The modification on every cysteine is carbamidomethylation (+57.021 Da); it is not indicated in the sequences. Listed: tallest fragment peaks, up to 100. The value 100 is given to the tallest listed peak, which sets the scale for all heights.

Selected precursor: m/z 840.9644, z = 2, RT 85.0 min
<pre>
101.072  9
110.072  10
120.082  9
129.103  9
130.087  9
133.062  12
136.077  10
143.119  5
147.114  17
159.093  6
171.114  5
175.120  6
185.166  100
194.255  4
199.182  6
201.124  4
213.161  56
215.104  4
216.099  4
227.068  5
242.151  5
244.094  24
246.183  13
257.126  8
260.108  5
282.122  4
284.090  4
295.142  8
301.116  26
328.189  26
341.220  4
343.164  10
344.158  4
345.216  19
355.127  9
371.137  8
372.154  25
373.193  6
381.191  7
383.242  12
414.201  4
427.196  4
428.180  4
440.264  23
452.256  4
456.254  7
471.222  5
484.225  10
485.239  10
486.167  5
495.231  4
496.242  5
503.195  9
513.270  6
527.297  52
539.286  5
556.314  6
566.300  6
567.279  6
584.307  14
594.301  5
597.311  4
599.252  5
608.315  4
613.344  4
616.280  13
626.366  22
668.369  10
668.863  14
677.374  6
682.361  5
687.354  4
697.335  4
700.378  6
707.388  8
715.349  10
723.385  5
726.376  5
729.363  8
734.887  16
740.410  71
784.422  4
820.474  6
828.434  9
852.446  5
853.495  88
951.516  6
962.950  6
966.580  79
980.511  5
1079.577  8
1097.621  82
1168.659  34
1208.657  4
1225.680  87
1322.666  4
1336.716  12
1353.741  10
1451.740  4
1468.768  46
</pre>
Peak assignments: 147.114: y1, 246.183: y2, 383.242: y3, 440.264: y4, 527.297: y5, 626.366: y6, 740.410: y7, 853.495: y8, 966.580: y9, 1097.621: y10, 1168.659: y11, 1225.680: y12, 613.344: y12++, 1353.741: y13, 677.374: y13++, 1468.768: y14, 734.887: y14++, 784.422: y15++, 213.161: b2, 328.189: b3, 513.270: b5, 584.307: b6, 715.349: b7, 828.434: b8, 129.103: y1-H2O, 130.087: y1-NH3, 723.385: y7-NH3, 1208.657: y12-NH3, 1336.716: y13-NH3, 668.369: y13-H2O++, 668.863: y13-NH3++, 1451.740: y14-NH3, 726.376: y14-NH3++, 496.242: b5-NH3, 566.300: b6-H2O, 567.279: b6-NH3, 697.335: b7-H2O, 185.166: a2, 556.314: a6, 687.354: a7, 215.104: VD internal, 216.099: DQ-CO internal, 244.094: DQ internal, 257.126: QGA internal, 260.108: GAM internal, 282.122: SGH internal, 301.116: DQG internal, 341.220: LLN internal, 343.164: VDQ internal, 372.154: DQGA internal, 373.193: GAML internal, 381.191: VSGH internal, 101.072: imm(Q), 110.072: imm(H)
Matches:
1. LVDQGAMLLNVSGHVK (confidence 99%)
Mods: none
Formula: C73H125N21O22S
Precursor mass error: +6.8 ppm
Bond coverage: 15 of 15
Protein: Protein-glutamine gamma-glutamyltransferase K (TGM1, P22735)
Taxon: Homo sapiens
Neutral mass: 1679.914 Da

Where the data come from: Species sampled: Homo sapiens. Conditions of this sample: material: saliva; clinical group: healthy; fraction: 6. Fragmentation method: HCD.